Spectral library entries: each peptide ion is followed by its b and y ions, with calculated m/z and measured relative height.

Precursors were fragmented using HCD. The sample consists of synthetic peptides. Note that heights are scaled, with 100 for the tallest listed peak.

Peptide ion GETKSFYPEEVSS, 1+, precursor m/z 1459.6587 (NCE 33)
187.071 : 20.00 = b_2
193.082 : 9.00 = y_2
288.119 : 20.00 = b_3
416.214 : 25.00 = b_4
421.193 : 8.00 = y_4
503.246 : 56.01 = b_5
647.288 : 85.01 = y_6
650.314 : 56.98 = b_6
810.352 : 58.01 = y_7
813.378 : 100.00 = b_7
910.430 : 7.00 = b_8
1039.473 : 8.00 = b_9
1168.516 : 22.00 = b_10
1172.547 : 7.00 = y_10
1267.584 : 18.99 = b_11

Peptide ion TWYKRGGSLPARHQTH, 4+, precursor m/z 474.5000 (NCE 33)
129.066 : 15.00 = y_2^2+
156.077 : 54.98 = y_1
257.124 : 8.00 = y_2
288.134 : 14.00 = b_2
385.183 : 1.00 = y_3
423.720 : 11.00 = y_7^2+
439.569 : 2.00 = y_12^3+
480.262 : 1.00 = y_8^2+
482.268 : 13.00 = y_13^3+
504.272 : 2.00 = b_13^3+
525.280 : 3.00 = b_9^2+
536.622 : 100.00 = y_14^3+
546.959 : 3.00 = b_14^3+
580.641 : 1.00 = b_15^3+
580.800 : 3.00 = y_11^2+
598.648 : 22.00 = y_15^3+
722.898 : 1.00 = y_13^2+
749.380 : 1.00 = y_6
755.905 : 2.00 = b_13^2+
804.429 : 1.00 = y_14^2+
819.934 : 2.00 = b_14^2+
846.433 : 5.00 = y_7

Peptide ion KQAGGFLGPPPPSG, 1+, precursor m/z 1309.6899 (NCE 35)
257.161 : 1.00 = b_2
260.124 : 9.00 = y_3
357.177 : 50.98 = y_4
385.219 : 1.00 = b_4
442.241 : 2.00 = b_5
454.230 : 58.01 = y_5
551.282 : 100.00 = y_6
589.309 : 7.00 = b_6
608.304 : 14.00 = y_7
702.393 : 13.00 = b_7
721.388 : 2.00 = y_8
759.415 : 15.00 = b_8
856.468 : 22.00 = b_9
953.520 : 11.00 = b_10
982.499 : 1.00 = y_11
1050.573 : 5.00 = b_11
1053.536 : 2.00 = y_12
1234.658 : 3.00 = b_13

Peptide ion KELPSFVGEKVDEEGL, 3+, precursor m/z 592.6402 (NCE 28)
132.102 : 81.01 = y_1
189.123 : 100.00 = y_2
258.145 : 6.00 = b_2
318.166 : 6.00 = y_3
371.229 : 41.99 = b_3
401.229 : 3.00 = b_7^2+
429.740 : 2.00 = b_8^2+
447.209 : 1.00 = y_4
468.282 : 2.00 = b_4
494.261 : 2.00 = b_9^2+
537.769 : 3.00 = y_10^2+
555.314 : 23.00 = b_5
558.308 : 1.00 = b_10^2+
607.843 : 8.00 = b_11^2+
661.304 : 2.00 = y_6
665.356 : 18.99 = b_12^2+
702.382 : 100.00 = b_6
729.877 : 27.00 = b_13^2+
759.888 : 2.00 = y_14^2+
789.399 : 8.00 = y_7
794.399 : 37.99 = b_14^2+
801.451 : 38.99 = b_7
822.909 : 54.00 = b_15^2+
824.409 : 5.00 = y_15^2+
858.472 : 6.00 = b_8
918.441 : 6.00 = y_8
975.463 : 41.99 = y_9
987.515 : 13.00 = b_9
1074.531 : 4.00 = y_10
1115.609 : 3.00 = b_10

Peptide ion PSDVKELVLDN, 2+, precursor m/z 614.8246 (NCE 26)
133.061 : 52.00 = y_1
185.092 : 15.00 = b_2
248.088 : 75.98 = y_2
300.119 : 14.00 = b_3
361.172 : 41.99 = y_3
385.208 : 4.00 = b_7^2+
399.187 : 18.99 = b_4
434.742 : 14.00 = b_8^2+
460.240 : 13.00 = y_4
491.284 : 17.00 = b_9^2+
527.282 : 10.00 = b_5
548.798 : 100.00 = b_10^2+
573.324 : 4.00 = y_5
656.325 : 11.00 = b_6
702.367 : 3.00 = y_6
769.409 : 36.01 = b_7
830.462 : 12.00 = y_7
868.477 : 87.01 = b_8
929.530 : 7.00 = y_8
981.562 : 60.99 = b_9
1044.557 : 18.99 = y_9
1096.589 : 30.00 = b_10
1131.589 : 25.00 = y_10

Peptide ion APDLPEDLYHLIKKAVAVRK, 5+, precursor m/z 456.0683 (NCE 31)
169.097 : 12.00 = b_2
284.124 : 85.99 = b_3
386.264 : 4.00 = y_7^2+
397.208 : 100.00 = b_4
421.619 : 31.01 = y_11^3+
450.311 : 5.00 = y_8^2+
473.319 : 5.00 = y_4
475.973 : 97.02 = y_12^3+
494.261 : 47.00 = b_5
506.853 : 5.00 = y_9^2+
513.668 : 39.99 = y_13^3+
552.010 : 50.98 = y_14^3+
563.395 : 8.00 = y_10^2+
572.388 : 3.00 = y_5
595.024 : 7.00 = y_15^3+
623.304 : 10.00 = b_6
627.375 : 18.01 = y_16^3+
631.925 : 60.99 = y_11^2+
643.425 : 4.00 = y_6
713.456 : 50.98 = y_12^2+
738.330 : 20.00 = b_7
769.998 : 7.00 = y_13^2+
771.520 : 4.00 = y_7
827.512 : 4.00 = y_14^2+
940.559 : 3.00 = y_16^2+

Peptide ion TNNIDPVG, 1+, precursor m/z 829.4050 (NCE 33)
175.108 : 5.00 = y_2
216.098 : 100.00 = b_2
272.160 : 73.00 = y_3
330.141 : 83.98 = b_3
387.187 : 23.00 = y_4
443.225 : 24.00 = b_4
558.252 : 23.00 = b_5
754.373 : 9.00 = b_7

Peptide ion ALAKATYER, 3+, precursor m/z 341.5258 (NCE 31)
175.119 : 14.00 = y_1
185.128 : 8.00 = b_2
256.166 : 1.00 = b_3
304.162 : 7.00 = y_2
384.206 : 16.00 = y_6^2+
384.261 : 3.00 = b_4
419.725 : 8.00 = y_7^2+
467.225 : 12.00 = y_3
476.267 : 1.00 = y_8^2+
568.273 : 28.00 = y_4
639.310 : 100.00 = y_5
767.405 : 9.00 = y_6
838.442 : 4.00 = y_7

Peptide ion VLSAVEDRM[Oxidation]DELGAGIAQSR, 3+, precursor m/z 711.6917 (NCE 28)
213.160 : 29.00 = b_2
262.151 : 3.00 = y_2
287.669 : 2.00 = y_5^2+
300.192 : 6.00 = b_3
371.229 : 4.00 = b_4
390.210 : 5.00 = y_3
461.247 : 23.00 = y_4
470.297 : 3.00 = b_5
574.331 : 7.00 = y_5
631.352 : 27.00 = y_6
687.832 : 3.00 = b_12^2+
702.389 : 11.00 = y_7
710.354 : 5.00 = y_13^2+
716.343 : 4.00 = b_13^2+
759.411 : 39.99 = y_8
767.868 : 7.00 = y_14^2+
780.372 : 2.00 = b_15^2+
832.389 : 25.00 = y_15^2+
872.495 : 9.00 = y_9
881.923 : 18.01 = y_16^2+
917.442 : 14.00 = y_17^2+
960.958 : 100.00 = y_18^2+
1001.537 : 3.00 = y_10
1017.503 : 9.00 = b_9
1132.530 : 2.00 = b_10
1261.573 : 7.00 = b_11
1263.600 : 2.00 = y_12

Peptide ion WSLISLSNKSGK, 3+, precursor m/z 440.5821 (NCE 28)
147.113 : 6.00 = y_1
204.134 : 7.00 = y_2
267.156 : 3.00 = y_5^2+
274.119 : 16.00 = b_2
291.166 : 16.00 = y_3
310.672 : 16.00 = y_6^2+
367.214 : 10.00 = y_7^2+
387.203 : 2.00 = b_3
410.730 : 45.00 = y_8^2+
419.261 : 9.00 = y_4
467.272 : 66.99 = y_9^2+
515.290 : 5.00 = b_9^2+
523.814 : 33.01 = y_10^2+
533.304 : 18.01 = y_5
567.330 : 79.98 = y_11^2+
587.319 : 15.00 = b_5
620.336 : 75.98 = y_6
733.420 : 30.00 = y_7
787.435 : 1.00 = b_7
820.452 : 100.00 = y_8
933.536 : 22.00 = y_9

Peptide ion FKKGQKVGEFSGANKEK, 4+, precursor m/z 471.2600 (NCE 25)
323.680 : 16.66 = y_6^2+
359.224 : 33.33 = b_6^2+
367.196 : 16.66 = y_7^2+
408.758 : 33.33 = b_7^2+
518.293 : 16.66 = y_4
533.762 : 50.00 = y_10^2+
536.290 : 100.00 = y_15^3+
575.324 : 16.66 = b_10^2+
578.988 : 33.33 = y_16^3+
579.309 : 33.33 = b_16^3+
583.296 : 33.33 = y_11^2+
646.352 : 33.33 = y_6
647.351 : 33.33 = b_12^2+

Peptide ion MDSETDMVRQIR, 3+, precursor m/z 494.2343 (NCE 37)
175.119 : 39.99 = y_1
247.075 : 13.00 = b_2
286.685 : 2.00 = y_4^2+
288.203 : 5.00 = y_2
334.107 : 1.00 = b_3
336.219 : 3.00 = y_5^2+
401.739 : 64.99 = y_6^2+
416.262 : 10.00 = y_3
459.253 : 8.00 = y_7^2+
509.777 : 36.01 = y_8^2+
572.363 : 1.00 = y_4
574.298 : 13.00 = y_9^2+
617.814 : 100.00 = y_10^2+
675.328 : 79.98 = y_11^2+

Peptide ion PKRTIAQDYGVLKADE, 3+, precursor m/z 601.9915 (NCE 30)
148.060 : 28.00 = y_1
226.155 : 3.00 = b_2
242.156 : 2.00 = b_4^2+
263.087 : 11.00 = y_2
288.155 : 1.00 = y_5^2+
298.698 : 6.00 = b_5^2+
334.124 : 4.00 = y_3
334.216 : 15.00 = b_6^2+
337.690 : 3.00 = y_6^2+
382.256 : 3.00 = b_3
398.245 : 43.99 = b_7^2+
447.732 : 11.00 = y_8^2+
455.759 : 100.00 = b_8^2+
462.219 : 33.01 = y_4
483.304 : 2.00 = b_4
537.291 : 60.01 = b_9^2+
565.801 : 31.01 = b_10^2+
569.275 : 4.00 = y_10^2+
575.304 : 47.00 = y_5
615.336 : 31.01 = b_11^2+
661.335 : 2.00 = y_12^2+
667.425 : 17.00 = b_6
671.878 : 16.00 = b_12^2+
674.372 : 16.00 = y_6
731.393 : 71.00 = y_7
735.925 : 3.00 = b_13^2+
771.444 : 8.00 = b_14^2+
789.910 : 4.00 = y_14^2+
795.484 : 10.00 = b_7
828.957 : 7.00 = b_15^2+
853.957 : 7.00 = y_15^2+
894.457 : 21.00 = y_8
910.510 : 23.00 = b_8
1009.484 : 16.00 = y_9
1073.574 : 2.00 = b_9
1130.595 : 5.00 = b_10
1137.542 : 3.00 = y_10
1229.664 : 3.00 = b_11

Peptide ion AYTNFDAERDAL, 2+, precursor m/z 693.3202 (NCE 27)
132.102 : 7.00 = y_1
203.139 : 5.00 = y_2
235.108 : 49.00 = b_2
336.155 : 18.99 = b_3
450.198 : 4.00 = b_4
468.725 : 3.00 = y_8^2+
474.267 : 18.01 = y_4
525.746 : 2.00 = y_9^2+
576.270 : 13.00 = y_10^2+
592.254 : 7.00 = b_10^2+
597.267 : 12.00 = b_5
603.310 : 22.00 = y_5
657.802 : 5.00 = y_11^2+
674.347 : 42.99 = y_6
712.294 : 2.00 = b_6
789.374 : 100.00 = y_7
936.442 : 72.02 = y_8
1050.485 : 70.02 = y_9
1068.474 : 5.00 = b_9
1151.533 : 83.01 = y_10
1183.501 : 5.00 = b_10
1254.539 : 6.00 = b_11